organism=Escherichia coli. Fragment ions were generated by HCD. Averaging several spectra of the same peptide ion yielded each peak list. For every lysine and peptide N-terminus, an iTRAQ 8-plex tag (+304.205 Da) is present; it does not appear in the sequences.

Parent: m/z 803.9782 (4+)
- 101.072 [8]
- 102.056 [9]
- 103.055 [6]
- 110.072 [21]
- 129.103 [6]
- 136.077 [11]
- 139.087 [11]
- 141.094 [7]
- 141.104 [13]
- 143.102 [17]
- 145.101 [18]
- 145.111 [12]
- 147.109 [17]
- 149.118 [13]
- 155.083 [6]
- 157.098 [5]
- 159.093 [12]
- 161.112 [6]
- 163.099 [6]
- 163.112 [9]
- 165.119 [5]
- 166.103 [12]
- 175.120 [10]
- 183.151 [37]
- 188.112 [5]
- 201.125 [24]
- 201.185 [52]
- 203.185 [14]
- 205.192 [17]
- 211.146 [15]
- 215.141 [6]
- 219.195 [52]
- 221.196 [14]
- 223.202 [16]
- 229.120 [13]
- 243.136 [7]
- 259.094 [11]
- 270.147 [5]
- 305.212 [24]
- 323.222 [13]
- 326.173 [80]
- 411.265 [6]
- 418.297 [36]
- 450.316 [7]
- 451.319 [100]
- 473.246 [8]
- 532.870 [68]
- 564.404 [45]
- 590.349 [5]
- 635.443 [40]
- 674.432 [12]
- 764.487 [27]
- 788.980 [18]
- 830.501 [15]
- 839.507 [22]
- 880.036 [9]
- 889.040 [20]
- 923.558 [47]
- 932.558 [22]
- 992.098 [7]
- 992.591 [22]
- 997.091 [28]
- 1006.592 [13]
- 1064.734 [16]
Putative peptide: ITLKPGETQTVSFPIDIEALK
Confidence: very strong, 99%
Close rivals: none in contention
Chemical formula: C126[13C]21H246N33[15N]3O42
Theoretical neutral mass: 3211.8836 Da
Share of listed intensity explained: 63%
Taxon: Escherichia coli
Order not shown by the fragments: T2-K4, P5-E7, T8-Q9, F13-I15, D16-I17
Peaks accounted for: {"101.072": "imm. Q", "102.056": "imm. E", "155.083": "PG internal", "183.151": "PI-CO internal", "201.125": "TV internal", "211.146": "PI internal", "215.141": "TL internal", "229.120": "ID internal", "243.136": "IE internal", "305.212": "intact tag", "326.173": "PID internal", "418.297": "b1", "451.319": "y1", "473.246": "FPID internal", "532.870": "b4 2+", "564.404": "y2", "635.443": "y3", "674.432": "b7 2+", "764.487": "y4", "788.980": "b9 2+", "830.501": "b10-H2O 2+", "839.507": "b10 2+", "880.036": "b11-H2O 2+", "889.040": "b11 2+", "923.558": "b12-H2O 2+", "932.558": "b12 2+", "992.591": "y6", "997.091": "b13-H2O 2+", "1064.734": "b4"}